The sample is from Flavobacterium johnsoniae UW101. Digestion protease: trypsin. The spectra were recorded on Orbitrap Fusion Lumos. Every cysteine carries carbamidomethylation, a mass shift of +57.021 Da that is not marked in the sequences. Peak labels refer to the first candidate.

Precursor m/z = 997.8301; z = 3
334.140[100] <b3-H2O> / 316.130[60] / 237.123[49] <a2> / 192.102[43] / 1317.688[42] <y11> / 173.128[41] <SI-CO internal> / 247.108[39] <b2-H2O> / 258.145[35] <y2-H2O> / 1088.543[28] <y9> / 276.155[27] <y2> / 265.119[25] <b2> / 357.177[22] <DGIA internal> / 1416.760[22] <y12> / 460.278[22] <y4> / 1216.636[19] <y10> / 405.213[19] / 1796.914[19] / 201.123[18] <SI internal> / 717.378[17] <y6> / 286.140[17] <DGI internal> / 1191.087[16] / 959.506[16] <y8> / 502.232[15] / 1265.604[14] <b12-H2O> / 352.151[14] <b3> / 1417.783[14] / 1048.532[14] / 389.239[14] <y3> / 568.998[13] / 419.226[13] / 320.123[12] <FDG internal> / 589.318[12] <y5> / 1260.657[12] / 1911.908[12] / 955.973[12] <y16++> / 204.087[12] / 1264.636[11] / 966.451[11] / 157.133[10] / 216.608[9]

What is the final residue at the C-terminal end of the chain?
That is lysine (K).

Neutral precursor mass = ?
Subtract 1.00728 from the m/z and multiply the result by 3: 2990.468 Da.

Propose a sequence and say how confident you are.
YTSIFDGIALDSYEVTKEEIQEAIEK
ID confidence: 0.99

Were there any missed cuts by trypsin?
missed=1; after K17.

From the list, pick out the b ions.
b2 and b3.

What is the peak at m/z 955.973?
The peak at m/z 955.973 belongs to y16++, i.e. the last 16 residues (DSYEVTKEEIQEAIEK), charge 2+.